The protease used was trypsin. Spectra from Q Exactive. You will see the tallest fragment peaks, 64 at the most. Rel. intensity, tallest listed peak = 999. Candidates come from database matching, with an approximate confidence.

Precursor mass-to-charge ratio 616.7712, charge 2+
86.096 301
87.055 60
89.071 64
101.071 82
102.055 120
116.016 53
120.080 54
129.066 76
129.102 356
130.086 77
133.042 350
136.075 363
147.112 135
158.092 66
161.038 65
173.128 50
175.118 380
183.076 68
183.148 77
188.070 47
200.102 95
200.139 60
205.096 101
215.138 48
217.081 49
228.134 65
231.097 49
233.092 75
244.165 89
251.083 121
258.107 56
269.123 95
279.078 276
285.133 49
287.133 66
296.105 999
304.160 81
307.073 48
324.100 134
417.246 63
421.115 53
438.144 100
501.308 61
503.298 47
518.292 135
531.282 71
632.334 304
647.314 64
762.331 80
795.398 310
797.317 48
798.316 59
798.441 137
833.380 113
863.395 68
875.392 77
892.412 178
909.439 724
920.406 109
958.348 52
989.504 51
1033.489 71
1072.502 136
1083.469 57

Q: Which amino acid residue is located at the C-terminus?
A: Residue: arginine (R).

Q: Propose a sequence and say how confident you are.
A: C[+57.0215]YNYNTLER
Confidence: 0.99

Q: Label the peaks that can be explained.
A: imm(L/I) (86.096), imm(N) (87.055), imm(E) (102.055), a1 (133.042), imm(Y) (136.075), y1-NH3 (158.092), y1 (175.118), internal TL (215.138), y2-NH3 (287.133), a2 (296.105), y2 (304.160), b2 (324.100), y3 (417.246), b3-NH3 (421.115), b3 (438.144), y4 (518.292), y5 (632.334), y6 (795.398), y7-NH3 (892.412), y7 (909.439), y8 (1072.502)

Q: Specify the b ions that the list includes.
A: b2 and b3.

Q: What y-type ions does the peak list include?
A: y1, y2, y3, y4, y5, y6, y7 and y8.

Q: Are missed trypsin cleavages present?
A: Count: 0.

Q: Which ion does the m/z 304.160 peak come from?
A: The signal at m/z 304.160 is annotated y2: the last 2 residues (ER), charge 1+.